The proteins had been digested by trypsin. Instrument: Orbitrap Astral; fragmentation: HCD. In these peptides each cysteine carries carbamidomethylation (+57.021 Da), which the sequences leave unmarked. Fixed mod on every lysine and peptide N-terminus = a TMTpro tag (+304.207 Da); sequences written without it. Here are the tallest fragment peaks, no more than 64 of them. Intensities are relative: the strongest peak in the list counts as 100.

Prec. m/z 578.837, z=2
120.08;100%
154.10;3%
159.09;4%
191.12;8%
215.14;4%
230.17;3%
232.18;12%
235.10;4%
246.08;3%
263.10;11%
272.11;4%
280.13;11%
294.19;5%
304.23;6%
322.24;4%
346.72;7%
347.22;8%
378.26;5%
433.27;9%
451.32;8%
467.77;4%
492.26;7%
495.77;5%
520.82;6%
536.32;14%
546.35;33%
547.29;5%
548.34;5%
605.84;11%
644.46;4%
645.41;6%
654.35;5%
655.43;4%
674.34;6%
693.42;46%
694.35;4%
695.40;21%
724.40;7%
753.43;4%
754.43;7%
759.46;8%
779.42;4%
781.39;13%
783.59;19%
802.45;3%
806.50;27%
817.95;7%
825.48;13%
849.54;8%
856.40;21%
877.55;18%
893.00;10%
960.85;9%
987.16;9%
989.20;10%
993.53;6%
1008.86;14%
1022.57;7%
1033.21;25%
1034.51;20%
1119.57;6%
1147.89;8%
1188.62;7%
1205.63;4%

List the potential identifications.
QLFLAFN (0.85)

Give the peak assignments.
* 120.08 = imm. F
* 263.10 = y2-NH3
* 280.13 = y2
* 433.27 = b1
* 546.35 = b2
* 693.42 = b3
* 724.40 = y6
* 806.50 = b4
* 849.54 = a5
* 877.55 = b5

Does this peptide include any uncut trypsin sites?
Zero.

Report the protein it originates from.
Dedicator of cytokinesis protein 5 (DOCK5, Q9H7D0), residues 793 to 799.